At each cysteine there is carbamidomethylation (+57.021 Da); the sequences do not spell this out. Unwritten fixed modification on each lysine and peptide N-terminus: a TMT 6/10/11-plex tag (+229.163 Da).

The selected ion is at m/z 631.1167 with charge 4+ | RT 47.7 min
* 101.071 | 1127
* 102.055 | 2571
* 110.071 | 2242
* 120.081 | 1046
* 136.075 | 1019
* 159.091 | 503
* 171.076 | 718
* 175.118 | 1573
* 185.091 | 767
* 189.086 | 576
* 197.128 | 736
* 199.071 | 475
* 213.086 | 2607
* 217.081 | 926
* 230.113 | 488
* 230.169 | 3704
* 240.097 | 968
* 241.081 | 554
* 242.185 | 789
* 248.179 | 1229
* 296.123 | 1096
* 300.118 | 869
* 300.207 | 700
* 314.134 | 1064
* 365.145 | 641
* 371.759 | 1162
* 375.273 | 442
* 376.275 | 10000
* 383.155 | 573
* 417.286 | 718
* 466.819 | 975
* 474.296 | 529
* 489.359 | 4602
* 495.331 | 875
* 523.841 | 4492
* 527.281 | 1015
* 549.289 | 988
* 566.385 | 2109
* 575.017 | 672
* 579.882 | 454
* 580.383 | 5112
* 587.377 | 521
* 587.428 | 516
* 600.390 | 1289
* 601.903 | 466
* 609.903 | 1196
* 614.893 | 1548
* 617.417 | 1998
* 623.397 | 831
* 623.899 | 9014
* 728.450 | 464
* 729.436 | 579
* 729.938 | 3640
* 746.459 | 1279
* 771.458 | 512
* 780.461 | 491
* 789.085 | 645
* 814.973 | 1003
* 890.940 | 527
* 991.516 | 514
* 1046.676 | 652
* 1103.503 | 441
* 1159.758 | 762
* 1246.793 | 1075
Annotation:
- y1 +K, 376.275
- y2 +I, 489.359
- y3 +Q, 617.417
- y4 +E, 746.459
- b1 +K, 587.428
- b3 2+ +VF, 417.286
- b4 2+ +V, 466.819
- b5 2+ +G, 495.331
- b6 +G, 1046.676
- b6 2+, 523.841
- b7 +L, 1159.758
- b7 2+, 580.383
- b8 +S, 1246.793
- b8 2+, 623.899
- b10 2+ +PD, 729.938
- b11 2+ +T, 780.461
- y3-NH3, 600.390
- y4-H2O, 728.450
- y4-NH3, 729.436
- b8-H2O 2+, 614.893
- b11-H2O 2+, 771.458
- b12-H2O 2+, 814.973
- internal TS-H2O, 171.076
- internal SP, 185.091
- internal TS, 189.086
- internal DT-H2O, 199.071
- internal PD, 213.086
- internal DT, 217.081
- internal PDT-H2O, 296.123
- internal SPD, 300.118
- internal PDT, 314.134
- imm Q, 101.071
- imm E, 102.055
- imm F, 120.081
- whole tag, 230.169
Best hit: KVFVGGLSPDTSEEQIK (near certain, 99%)
Modified residues: only the fixed ones | Molecular formula: C105[13C]12H192N23[15N]3O34 | Theoretical neutral mass: 2520.4408 Da | Precursor error: -1.2 ppm | Explained intensity: 74% | Backbone bonds with an ion: 13 of 16

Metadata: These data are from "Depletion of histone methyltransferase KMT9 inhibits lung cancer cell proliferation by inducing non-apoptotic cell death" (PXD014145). Sample origin: Homo sapiens. Recorded for this sample: strain: A549; material: cells; time: 3 days after transfection; medium: DMEM with 10% fetal calf serum; mixed conditions: siControl and siKMT9alpha knock-down, 4 replicates each. Protease: trypsin. Measured on Q Exactive (HCD).